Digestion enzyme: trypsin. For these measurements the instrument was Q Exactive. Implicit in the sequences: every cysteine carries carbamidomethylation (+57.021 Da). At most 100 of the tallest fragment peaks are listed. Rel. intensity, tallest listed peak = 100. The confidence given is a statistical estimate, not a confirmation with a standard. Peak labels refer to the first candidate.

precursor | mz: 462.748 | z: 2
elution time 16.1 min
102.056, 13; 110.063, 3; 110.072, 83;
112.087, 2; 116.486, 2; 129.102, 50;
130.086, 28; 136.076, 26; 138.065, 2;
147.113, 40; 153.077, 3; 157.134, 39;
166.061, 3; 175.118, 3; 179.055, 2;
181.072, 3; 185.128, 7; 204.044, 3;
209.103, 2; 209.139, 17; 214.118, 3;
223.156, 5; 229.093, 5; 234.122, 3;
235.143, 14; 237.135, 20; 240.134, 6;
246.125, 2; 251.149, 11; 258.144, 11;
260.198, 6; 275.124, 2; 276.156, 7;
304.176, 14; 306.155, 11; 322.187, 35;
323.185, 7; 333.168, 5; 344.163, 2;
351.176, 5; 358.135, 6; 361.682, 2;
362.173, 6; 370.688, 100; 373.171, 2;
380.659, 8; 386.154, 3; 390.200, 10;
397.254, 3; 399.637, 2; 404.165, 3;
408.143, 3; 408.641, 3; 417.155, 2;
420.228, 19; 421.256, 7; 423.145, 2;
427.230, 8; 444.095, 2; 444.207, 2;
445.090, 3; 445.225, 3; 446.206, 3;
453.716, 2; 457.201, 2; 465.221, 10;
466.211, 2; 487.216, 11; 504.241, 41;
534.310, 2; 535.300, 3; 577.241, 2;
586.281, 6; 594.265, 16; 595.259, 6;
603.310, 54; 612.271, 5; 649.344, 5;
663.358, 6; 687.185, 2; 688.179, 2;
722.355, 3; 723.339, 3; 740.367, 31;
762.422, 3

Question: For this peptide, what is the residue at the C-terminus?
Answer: Residue: lysine (K).

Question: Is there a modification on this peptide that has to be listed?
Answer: No reportable modification.

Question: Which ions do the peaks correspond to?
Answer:
147.113  y1
276.156  y2
390.200  y3
504.241  y4
603.310  y5
740.367  y6
370.688  y6^2
427.230  y7^2
185.128  b2
322.187  b3
421.256  b4
535.300  b5
649.344  b6
129.102  y1-18
130.086  y1-17
258.144  y2-18
373.171  y3-17
487.216  y4-17
586.281  y5-17
722.355  y6-18
723.339  y6-17
361.682  y6-18^2
362.173  y6-17^2
304.176  b3-18
157.134  a2
209.139  int(HV-28)
214.118  int(VN)
223.156  int(LH-28)
229.093  int(NN)
237.135  int(HV)
251.149  int(LH)
351.176  int(HVN)
358.135  int(NNE)
457.201  int(VNNE)
465.221  int(HVNN)
102.056  E immonium
110.072  H immonium

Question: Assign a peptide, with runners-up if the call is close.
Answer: ALHVNNEK
Est. probability: 0.99